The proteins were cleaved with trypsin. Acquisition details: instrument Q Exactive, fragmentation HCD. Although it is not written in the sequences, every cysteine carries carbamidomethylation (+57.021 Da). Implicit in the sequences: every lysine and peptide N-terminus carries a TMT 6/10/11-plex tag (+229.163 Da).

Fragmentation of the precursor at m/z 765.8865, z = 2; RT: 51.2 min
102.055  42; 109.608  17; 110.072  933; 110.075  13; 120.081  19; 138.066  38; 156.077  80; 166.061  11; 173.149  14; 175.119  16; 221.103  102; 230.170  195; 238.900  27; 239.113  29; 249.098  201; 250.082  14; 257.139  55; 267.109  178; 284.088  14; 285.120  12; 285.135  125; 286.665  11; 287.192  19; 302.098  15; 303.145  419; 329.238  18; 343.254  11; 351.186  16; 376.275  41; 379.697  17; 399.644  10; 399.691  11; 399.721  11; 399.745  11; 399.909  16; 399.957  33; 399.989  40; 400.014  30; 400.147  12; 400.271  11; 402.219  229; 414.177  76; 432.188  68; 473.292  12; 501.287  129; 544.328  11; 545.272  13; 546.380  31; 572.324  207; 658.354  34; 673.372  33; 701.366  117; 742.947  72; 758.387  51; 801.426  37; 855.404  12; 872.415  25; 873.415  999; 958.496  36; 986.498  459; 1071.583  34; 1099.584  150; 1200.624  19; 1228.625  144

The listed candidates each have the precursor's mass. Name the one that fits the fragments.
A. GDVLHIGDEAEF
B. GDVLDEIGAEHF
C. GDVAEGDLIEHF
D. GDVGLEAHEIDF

Chosen: C (GDVAEGDLIEHF). How many b and y ions does each candidate match? 3 for A, 7 for B, 14 for C and 3 for D.

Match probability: 99%
Interpreted peaks: 102.055 imm. E | 110.072 imm. H | 120.081 imm. F | 230.170 tag ion | 239.113 int(EH-CO) | 249.098 int(EH-H2O) | 267.109 int(EH) | 284.088 int(EGD-H2O) | 285.135 y2-H2O | 287.192 b1 | 302.098 int(EGD) | 303.145 y2 | 402.219 b2 | 414.177 y3-H2O | 432.188 y3 | 473.292 a3 | 501.287 b3 | 544.328 a4 | 545.272 y4 | 572.324 b4 | 658.354 y5 | 673.372 a5 | 701.366 b5 | 758.387 b6 | 855.404 b7-H2O | 873.415 b7 | 986.498 b8 | 1071.583 a9 | 1099.584 b9 | 1200.624 a10 | 1228.625 b10